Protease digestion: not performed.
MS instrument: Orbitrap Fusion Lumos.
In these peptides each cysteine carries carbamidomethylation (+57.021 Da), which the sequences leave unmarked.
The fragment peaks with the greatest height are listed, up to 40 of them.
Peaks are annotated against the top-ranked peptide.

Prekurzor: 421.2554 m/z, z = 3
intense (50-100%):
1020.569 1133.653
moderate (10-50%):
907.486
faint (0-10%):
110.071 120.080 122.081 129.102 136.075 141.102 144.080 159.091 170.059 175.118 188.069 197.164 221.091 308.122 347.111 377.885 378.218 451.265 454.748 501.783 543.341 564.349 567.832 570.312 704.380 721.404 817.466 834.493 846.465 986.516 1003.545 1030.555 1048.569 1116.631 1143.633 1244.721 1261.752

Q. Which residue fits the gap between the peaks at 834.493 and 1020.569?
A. The gap equals 186.076 and corresponds to tryptophan (W), which has a residue mass of 186.079.

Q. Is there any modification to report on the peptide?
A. None to report.

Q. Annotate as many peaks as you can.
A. y3+ = 451.265, y4+ = 564.349, y6+ = 834.493, y7+ = 1020.569, y8+ = 1133.653, y6-NH3+ = 817.466, y7-NH3+ = 1003.545, y8-NH3+ = 1116.631, parent+ = 1261.752, int LWNR = 570.312, imm Y = 136.075, imm W = 159.091

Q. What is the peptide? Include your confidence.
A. KLWNRLYRL
Confidence: 99%

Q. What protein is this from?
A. Fanconi anemia group M protein (FANCM, Q8IYD8, Homo sapiens), residues 686 to 694.